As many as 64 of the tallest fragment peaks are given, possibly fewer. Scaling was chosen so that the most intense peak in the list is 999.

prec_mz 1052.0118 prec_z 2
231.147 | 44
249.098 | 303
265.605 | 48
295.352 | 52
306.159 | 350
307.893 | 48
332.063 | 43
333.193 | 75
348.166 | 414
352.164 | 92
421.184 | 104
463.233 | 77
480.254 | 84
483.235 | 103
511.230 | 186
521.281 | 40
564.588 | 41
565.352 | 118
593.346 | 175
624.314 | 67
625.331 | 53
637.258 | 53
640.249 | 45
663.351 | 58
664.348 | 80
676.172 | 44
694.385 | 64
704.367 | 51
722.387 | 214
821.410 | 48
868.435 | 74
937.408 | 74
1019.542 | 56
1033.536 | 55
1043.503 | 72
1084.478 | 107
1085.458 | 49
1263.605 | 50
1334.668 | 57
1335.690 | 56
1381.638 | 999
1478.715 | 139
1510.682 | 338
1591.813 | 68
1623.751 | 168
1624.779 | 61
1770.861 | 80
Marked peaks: 306.159 is y2 +MR, 421.184 is y3 +D, 637.258 is y5 +TD, 937.408 is y8 +SNV, 1084.478 is y9 +F, 1381.638 is y12 +PTV, 1510.682 is y13 +E, 1623.751 is y14 +I, 1770.861 is y15 +F, 333.193 is b3 +KGF, 480.254 is b4 +F, 593.346 is b5 +I, 722.387 is b6 +E, 1019.542 is b9 +PTV, 463.233 is b4-NH3, 704.367 is b6-H2O, 565.352 is a5, 1043.503 is parent-NH3++, 352.164 is int(GFF)
Proposed sequence: KGFFIEPTVFSNVTDDMR [99%]
Modifications: none
Error: -2.5 ppm
Intensity explained: 58%
Cleavages seen: 9 of 17
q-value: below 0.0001
Protein match: Retinal dehydrogenase 2 (ALDH1A2, O94788)
Position in protein: 395-412
Measured neutral mass: 2102.009 Da

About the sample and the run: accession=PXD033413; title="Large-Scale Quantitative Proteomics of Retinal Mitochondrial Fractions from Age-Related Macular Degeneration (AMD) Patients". Organism(s): Homo sapiens. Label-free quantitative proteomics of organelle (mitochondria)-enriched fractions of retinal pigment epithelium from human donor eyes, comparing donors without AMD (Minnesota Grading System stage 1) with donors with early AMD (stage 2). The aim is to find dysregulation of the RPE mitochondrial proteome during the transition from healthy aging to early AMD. Proteolytic enzyme: trypsin. Tandem mass spectra were obtained on Orbitrap Fusion Lumos.